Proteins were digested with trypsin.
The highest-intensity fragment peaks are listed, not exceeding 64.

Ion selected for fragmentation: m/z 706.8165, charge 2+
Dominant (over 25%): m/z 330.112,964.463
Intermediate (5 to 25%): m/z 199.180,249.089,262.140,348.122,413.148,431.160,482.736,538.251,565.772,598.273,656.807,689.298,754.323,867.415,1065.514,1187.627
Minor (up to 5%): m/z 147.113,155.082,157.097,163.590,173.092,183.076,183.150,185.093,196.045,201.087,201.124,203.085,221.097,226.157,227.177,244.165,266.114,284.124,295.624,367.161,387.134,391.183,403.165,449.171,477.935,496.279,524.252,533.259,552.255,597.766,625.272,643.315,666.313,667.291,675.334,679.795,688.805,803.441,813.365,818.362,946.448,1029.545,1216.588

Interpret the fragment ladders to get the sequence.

The precursor appears at m/z 706.8165 with charge 2+; its neutral mass is 1411.618 Da.

y ions in order from the C-terminus, measured from water plus a proton (19.018):
y1 147.113: +128.095 = K
y2 262.140: +115.027 = D
y3 391.183: +129.043 = E
y4 538.251: +147.068 = F
y5 667.291: +129.040 = E
y6 754.323: +87.032 = S
y7 867.415: +113.092 = L/I
y8 964.463: +97.048 = P
y9 1065.514: +101.051 = T
From the final y ion to the full peptide (MH+): 347.11 = an unresolved gap

Reading from the N-terminal end, the b series starts at a proton (1.007):
b2 201.087: +200.080 = a gap that may be A + E, or C + P (this step gives no order)
b3 348.122: +147.035 = M(+15.99)
b4 449.171: +101.049 = T

These singly charged ions give only part of the sequence: <gap 200.080>M[Oxidation]TPLSEFEDK. L is written for L/I.

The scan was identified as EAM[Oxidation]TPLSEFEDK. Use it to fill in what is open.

EA accounts for the 200.080 gap (calc. 200.080).
Total: 1411.618 Da calculated, 1411.618 Da from the precursor.

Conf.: almost certain, 99%
Labelled peaks: 147.113 y(1), 262.140 y(2), 391.183 y(3), 538.251 y(4), 667.291 y(5), 754.323 y(6), 867.415 y(7), 964.463 y(8), 482.736 y(8)++, 1065.514 y(9), 533.259 y(9)++, 201.087 b(2), 348.122 b(3), 449.171 b(4), 946.448 y(8)-H2O, 524.252 y(9)-H2O++, 597.766 y(10)-H2O++, 183.076 b(2)-H2O, 284.124 b(3)-CH4SO, 330.112 b(3)-H2O, 431.160 b(4)-H2O, 173.092 a(2), 201.124 internal-LS, 221.097 internal-M[Oxidation]T-CO, 249.089 internal-M[Oxidation]T